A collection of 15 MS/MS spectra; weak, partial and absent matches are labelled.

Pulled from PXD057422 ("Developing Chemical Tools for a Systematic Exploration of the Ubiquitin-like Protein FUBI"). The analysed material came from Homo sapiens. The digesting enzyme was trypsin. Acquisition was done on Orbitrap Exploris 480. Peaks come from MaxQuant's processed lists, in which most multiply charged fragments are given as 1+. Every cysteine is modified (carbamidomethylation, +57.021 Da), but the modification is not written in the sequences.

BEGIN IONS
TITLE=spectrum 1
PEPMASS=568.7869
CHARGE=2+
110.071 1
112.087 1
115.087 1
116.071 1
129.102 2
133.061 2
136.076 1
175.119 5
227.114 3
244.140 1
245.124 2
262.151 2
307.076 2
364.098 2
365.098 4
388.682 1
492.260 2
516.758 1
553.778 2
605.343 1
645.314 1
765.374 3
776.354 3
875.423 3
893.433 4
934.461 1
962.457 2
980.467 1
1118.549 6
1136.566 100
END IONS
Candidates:
#1 SRQCLMVSR	0.99
Formula: C44H81N17O14S2
Calculated monoisotopic mass: 1135.5590 Da
Matched intensity: 84%
Bond coverage: 7 of 8
Cleavage: one end was not made by the enzyme
Residues whose order the peaks leave open: S1-R2
Interpreted peaks:
112.087: imm R-17
175.119: y1
227.114: b2-17
244.140: b2
245.124: y2-17
262.151: y2
388.682: b6^2
492.260: y4
516.758: y8-17^2
605.343: y5
645.314: b5
765.374: y6
776.354: b6
875.423: b7
893.433: y7
934.461: a8
962.457: b8
1136.566: prec

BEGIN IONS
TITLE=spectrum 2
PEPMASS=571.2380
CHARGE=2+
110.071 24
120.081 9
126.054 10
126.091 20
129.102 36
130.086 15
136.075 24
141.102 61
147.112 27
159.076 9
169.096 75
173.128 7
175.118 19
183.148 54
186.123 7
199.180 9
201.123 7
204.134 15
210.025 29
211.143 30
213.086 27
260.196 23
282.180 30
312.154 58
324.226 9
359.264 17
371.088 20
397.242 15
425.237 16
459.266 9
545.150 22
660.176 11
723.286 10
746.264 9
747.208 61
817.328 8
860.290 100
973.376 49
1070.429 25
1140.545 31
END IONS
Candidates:
#1 APEECQDHR	0.15
#2 AEPECQDHR	0.10
Interpreted peaks (first sequence):
110.071: imm H
141.102: a2
169.096: b2
175.118: y1
973.376: y7
1070.429: y8

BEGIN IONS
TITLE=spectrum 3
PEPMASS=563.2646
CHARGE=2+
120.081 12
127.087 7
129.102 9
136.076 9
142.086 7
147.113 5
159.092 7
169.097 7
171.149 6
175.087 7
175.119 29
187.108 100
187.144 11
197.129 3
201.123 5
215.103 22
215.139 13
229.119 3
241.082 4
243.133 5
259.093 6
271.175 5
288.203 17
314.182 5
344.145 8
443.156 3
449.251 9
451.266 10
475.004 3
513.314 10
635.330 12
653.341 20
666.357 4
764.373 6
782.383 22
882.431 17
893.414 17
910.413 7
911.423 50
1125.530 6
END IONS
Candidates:
#1 DVEEW(ox)YIR	0.90
Formula: C51H72N12O17
Calculated monoisotopic mass: 1124.5138 Da
Matched intensity: 69%
Bond coverage: 6 of 7
Residues whose order the peaks leave open: D1-V2
Interpreted peaks:
136.076: imm Y
159.092: imm W
175.119: y1
187.108: a2
201.123: internal-VE-28
215.103: b2
229.119: internal-VE
241.082: internal-EE-18
259.093: internal-EE
271.175: y2-17
288.203: y2
344.145: b3
451.266: y3
635.330: y4-18
653.341: y4
764.373: y5-18
782.383: y5
893.414: y6-18
911.423: y6

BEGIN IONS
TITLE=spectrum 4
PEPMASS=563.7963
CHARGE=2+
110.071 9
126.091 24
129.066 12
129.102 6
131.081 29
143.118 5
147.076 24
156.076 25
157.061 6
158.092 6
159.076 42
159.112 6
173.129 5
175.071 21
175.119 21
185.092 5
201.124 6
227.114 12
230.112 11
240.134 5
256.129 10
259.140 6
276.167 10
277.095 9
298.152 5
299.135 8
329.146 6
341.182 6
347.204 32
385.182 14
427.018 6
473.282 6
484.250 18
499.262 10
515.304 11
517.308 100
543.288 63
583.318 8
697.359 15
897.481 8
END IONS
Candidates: not identified

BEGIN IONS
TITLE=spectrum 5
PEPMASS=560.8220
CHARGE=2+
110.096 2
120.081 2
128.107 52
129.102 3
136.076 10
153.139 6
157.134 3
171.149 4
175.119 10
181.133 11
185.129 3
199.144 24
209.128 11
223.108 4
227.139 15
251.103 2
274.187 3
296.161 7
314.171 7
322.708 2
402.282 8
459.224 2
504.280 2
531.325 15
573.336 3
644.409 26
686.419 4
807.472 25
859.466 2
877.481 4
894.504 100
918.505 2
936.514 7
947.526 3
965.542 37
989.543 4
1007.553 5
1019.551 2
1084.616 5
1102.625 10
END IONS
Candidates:
#1 (ac)-LASYLEKVR	0.30
Interpreted peaks:
128.107: a1
136.076: imm Y
175.119: y1
199.144: a2
209.128: b2-18
223.108: internal-SY-28
227.139: b2
251.103: internal-SY
274.187: y2
296.161: b3-18
314.171: b3
322.708: y5^2
402.282: y3
459.224: b4-18
531.325: y4
644.409: y5
807.472: y6
877.481: y7-17
894.504: y7
947.526: y8-18
965.542: y8

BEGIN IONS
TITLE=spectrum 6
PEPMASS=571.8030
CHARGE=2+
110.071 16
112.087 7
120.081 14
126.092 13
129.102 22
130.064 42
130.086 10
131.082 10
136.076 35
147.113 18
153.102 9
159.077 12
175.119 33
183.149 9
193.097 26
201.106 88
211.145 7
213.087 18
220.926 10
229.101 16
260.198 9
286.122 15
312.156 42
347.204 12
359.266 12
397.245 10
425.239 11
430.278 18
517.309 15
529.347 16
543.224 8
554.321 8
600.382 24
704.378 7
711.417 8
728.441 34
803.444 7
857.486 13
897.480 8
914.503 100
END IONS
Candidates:
#1 (+26)-AMGEQAVALAR	0.80
Interpreted peaks:
112.087: imm R-17
175.119: y1
201.106: a2
229.101: b2
286.122: b3
430.278: y4
529.347: y5
543.224: b5
600.382: y6
711.417: y7-17
728.441: y7
857.486: y8
897.480: y9-17
914.503: y9

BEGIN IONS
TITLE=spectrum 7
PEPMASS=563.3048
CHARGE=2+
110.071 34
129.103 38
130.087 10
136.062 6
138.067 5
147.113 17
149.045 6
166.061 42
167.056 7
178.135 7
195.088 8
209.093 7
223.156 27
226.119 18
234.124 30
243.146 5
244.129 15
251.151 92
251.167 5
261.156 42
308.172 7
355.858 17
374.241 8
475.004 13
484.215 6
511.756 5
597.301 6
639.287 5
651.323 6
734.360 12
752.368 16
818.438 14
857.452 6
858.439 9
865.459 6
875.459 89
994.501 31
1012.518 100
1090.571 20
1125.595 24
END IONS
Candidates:
#1 LHGTQNTINK	0.99
Formula: C47H80N16O16
Calculated monoisotopic mass: 1124.5938 Da
Matched intensity: 72%
Bond coverage: 7 of 9
Cleavage: one end was not made by the enzyme
Residues whose order the peaks leave open: T4-N6
Interpreted peaks:
110.071: imm H
129.103: y1-18
130.087: y1-17
147.113: y1
195.088: internal-HG
223.156: a2
243.146: y2-18
244.129: y2-17
251.151: b2
261.156: y2
308.172: b3
374.241: y3
651.323: b6
734.360: b7-18
752.368: b7
818.438: y7
857.452: y8-18
858.439: y8-17
865.459: b8
875.459: y8
994.501: y9-18
1012.518: y9

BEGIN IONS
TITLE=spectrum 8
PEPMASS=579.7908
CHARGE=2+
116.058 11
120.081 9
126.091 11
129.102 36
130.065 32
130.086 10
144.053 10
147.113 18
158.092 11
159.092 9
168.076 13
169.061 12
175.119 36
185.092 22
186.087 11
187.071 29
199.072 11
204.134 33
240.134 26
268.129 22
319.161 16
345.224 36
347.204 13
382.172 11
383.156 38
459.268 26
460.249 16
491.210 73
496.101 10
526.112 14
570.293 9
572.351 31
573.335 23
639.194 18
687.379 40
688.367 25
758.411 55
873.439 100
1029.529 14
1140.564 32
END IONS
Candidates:
#1 Q(deam)GVDADINGLR	0.40
Interpreted peaks:
158.092: y1-17
169.061: b2-18
175.119: y1
187.071: b2
268.129: b3-18
345.224: y3
383.156: b4-18
459.268: y4
572.351: y5
687.379: y6
758.411: y7
873.439: y8
1029.529: y10

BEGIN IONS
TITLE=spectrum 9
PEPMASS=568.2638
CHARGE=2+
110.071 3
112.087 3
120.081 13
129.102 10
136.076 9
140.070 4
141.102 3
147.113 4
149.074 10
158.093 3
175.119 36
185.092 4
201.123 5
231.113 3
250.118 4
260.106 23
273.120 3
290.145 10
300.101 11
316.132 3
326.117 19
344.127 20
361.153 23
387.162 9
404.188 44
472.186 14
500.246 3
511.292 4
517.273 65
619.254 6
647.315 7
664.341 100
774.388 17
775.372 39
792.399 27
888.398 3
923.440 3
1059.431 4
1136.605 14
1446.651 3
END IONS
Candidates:
#1 E(-h2o)TMQFLNDR	0.70
#2 ET(-h2o)MQFLNDR	0.20
Interpreted peaks (first sequence):
112.087: imm R-17
120.081: imm F
158.093: y1-17
175.119: y1
185.092: a2
260.106: internal-MQ
273.120: y2-17
290.145: y2
316.132: a3
326.117: b3-18
344.127: b3
361.153: internal-TMQ
387.162: y3-17
404.188: y3
472.186: b4
500.246: y4-17
517.273: y4
619.254: b5
647.315: y5-17
664.341: y5
774.388: y6-18
775.372: y6-17
792.399: y6
923.440: y7

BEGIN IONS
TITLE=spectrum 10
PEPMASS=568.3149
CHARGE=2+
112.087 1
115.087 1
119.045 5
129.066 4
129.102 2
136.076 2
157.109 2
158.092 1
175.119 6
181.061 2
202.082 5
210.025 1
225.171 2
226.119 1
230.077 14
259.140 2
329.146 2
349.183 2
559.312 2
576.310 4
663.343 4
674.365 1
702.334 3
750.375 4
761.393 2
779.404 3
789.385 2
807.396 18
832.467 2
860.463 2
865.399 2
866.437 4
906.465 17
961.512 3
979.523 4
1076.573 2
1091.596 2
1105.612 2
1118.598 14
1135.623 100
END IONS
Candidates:
#1 RISPGYSVTR	0.90
Formula: C49H82N16O15
Calculated monoisotopic mass: 1134.6146 Da
Matched intensity: 55%
Bond coverage: 7 of 9
Cleavage: one end was not made by the enzyme
Residues whose order the peaks leave open: P4-Y6
Interpreted peaks:
112.087: imm R-17
136.076: imm Y
157.109: y1-18
158.092: y1-17
175.119: y1
259.140: y2-17
559.312: prec-18^2
674.365: b6
761.393: b7
779.404: y7
832.467: a8
860.463: b8
866.437: y8
961.512: b9
979.523: y9
1135.623: prec

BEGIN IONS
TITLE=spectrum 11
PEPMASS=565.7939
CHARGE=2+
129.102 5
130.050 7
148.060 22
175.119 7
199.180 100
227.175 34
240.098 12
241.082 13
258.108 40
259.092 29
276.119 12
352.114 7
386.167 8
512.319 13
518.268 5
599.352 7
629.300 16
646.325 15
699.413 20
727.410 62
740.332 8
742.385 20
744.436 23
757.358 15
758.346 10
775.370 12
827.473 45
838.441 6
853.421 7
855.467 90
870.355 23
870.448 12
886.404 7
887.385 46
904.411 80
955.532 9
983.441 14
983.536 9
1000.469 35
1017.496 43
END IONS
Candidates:
#1 ILERSQQQE	0.99
Formula: C46H79N15O18
Calculated monoisotopic mass: 1129.5728 Da
Matched intensity: 80%
Bond coverage: 8 of 8
Cleavage: one end was not made by the enzyme
Residues whose order the peaks leave open: none
Interpreted peaks:
130.050: y1-18
148.060: y1
199.180: a2
227.175: b2
258.108: y2-18
259.092: y2-17
276.119: y2
386.167: y3-18
512.319: b4
599.352: b5
699.413: a6
727.410: b6
757.358: y6-18
758.346: y6-17
775.370: y6
827.473: a7
838.441: b7-17
855.467: b7
886.404: y7-18
887.385: y7-17
904.411: y7
955.532: a8
983.536: b8
1000.469: y8-17
1017.496: y8

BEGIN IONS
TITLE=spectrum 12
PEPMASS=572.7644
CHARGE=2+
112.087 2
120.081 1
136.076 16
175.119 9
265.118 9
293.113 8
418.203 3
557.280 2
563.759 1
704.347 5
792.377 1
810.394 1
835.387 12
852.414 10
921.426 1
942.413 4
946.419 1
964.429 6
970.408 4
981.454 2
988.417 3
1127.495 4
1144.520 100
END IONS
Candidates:
#1 YEMFRNER	0.99
Formula: C49H73N15O15S
Calculated monoisotopic mass: 1143.5131 Da
Matched intensity: 94%
Bond coverage: 4 of 7
Cleavage: one end was not made by the enzyme
Residues whose order the peaks leave open: M3-R5, N6-E7
Interpreted peaks:
112.087: imm R-17
120.081: imm F
136.076: imm Y
175.119: y1
265.118: a2
293.113: b2
418.203: y3
557.280: y4-17
563.759: prec-18^2
704.347: y5-17
835.387: y6-17
852.414: y6
942.413: a7
964.429: y7-17
970.408: b7
981.454: y7
1144.520: prec

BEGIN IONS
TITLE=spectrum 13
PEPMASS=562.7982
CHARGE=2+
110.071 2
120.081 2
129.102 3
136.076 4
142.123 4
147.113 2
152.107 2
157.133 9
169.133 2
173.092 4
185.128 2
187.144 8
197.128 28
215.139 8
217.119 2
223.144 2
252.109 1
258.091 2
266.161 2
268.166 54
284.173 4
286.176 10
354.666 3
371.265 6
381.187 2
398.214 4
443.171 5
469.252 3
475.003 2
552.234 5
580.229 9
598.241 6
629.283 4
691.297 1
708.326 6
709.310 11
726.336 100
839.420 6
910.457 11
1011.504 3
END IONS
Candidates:
#1 LTAIPCANHK	0.99
Formula: C48H81N15O14S
Calculated monoisotopic mass: 1123.5808 Da
Matched intensity: 86%
Bond coverage: 9 of 9
Cleavage: one end was not made by the enzyme
Residues whose order the peaks leave open: none
Interpreted peaks:
110.071: imm H
129.102: y1-18
147.113: y1
157.133: internal-AI-28
173.092: internal-TA
185.128: internal-AI
187.144: a2
197.128: b2-18
215.139: b2
252.109: internal-NH
258.091: internal-PC
266.161: y2-18
268.166: b3-18
284.173: y2
286.176: b3
381.187: y3-17
398.214: y3
443.171: internal-PCAN
469.252: y4
580.229: internal-PCANH
629.283: y5
709.310: y6-17
726.336: y6
839.420: y7
910.457: y8
1011.504: y9

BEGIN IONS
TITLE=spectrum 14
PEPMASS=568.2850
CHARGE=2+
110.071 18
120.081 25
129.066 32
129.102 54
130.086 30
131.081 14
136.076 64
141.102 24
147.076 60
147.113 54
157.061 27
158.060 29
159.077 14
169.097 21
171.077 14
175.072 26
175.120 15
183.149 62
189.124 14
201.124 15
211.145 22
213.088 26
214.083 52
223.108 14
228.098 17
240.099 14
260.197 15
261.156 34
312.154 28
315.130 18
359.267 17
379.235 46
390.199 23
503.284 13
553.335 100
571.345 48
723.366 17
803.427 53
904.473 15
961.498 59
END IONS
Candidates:
#1 SSGTS(-h2o)YPDVLK	0.50
#2 SSGTSYPD(-h2o)VLK	0.40
Interpreted peaks (first sequence):
129.102: y1-18
130.086: y1-17
131.081: internal-GT-28
136.076: imm Y
147.076: a2
147.113: y1
157.061: b2-18
159.077: internal-GT
171.077: internal-TS(-h2o)
175.072: b2
213.088: internal-PD
214.083: b3-18
228.098: internal-GTS(-h2o)
260.197: y2
312.154: internal-PDV
315.130: b4-18
359.267: y3
553.335: y5-18
571.345: y5
803.427: y7
904.473: y8
961.498: y9

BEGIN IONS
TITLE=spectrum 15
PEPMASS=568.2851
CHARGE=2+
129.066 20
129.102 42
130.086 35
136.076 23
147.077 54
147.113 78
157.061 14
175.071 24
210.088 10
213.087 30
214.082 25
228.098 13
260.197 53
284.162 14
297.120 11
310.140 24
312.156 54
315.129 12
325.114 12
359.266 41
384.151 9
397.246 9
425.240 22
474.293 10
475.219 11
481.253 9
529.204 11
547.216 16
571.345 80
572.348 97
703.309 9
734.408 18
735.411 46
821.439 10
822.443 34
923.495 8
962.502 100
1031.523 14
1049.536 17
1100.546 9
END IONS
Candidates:
#1 SSGT(-h2o)SYPDVLK	0.85
Formula: C50H78N12O18
Calculated monoisotopic mass: 1134.5557 Da
Matched intensity: 62%
Bond coverage: 8 of 10
Residues whose order the peaks leave open: G3-T4
Interpreted peaks:
129.102: y1-18
130.086: y1-17
136.076: imm Y
147.077: a2
147.113: y1
157.061: b2-18
175.071: b2
210.088: internal-SGT(-h2o)-18
213.087: internal-PD
214.082: b3-18
228.098: internal-SGT(-h2o)
260.197: y2
297.120: b4-18
312.156: internal-PDV
315.129: b4
359.266: y3
384.151: b5-18
425.240: internal-PDVL
474.293: y4
475.219: internal-YPDV
481.253: y9^2
547.216: b6-18
571.345: y5
734.408: y6
821.439: y7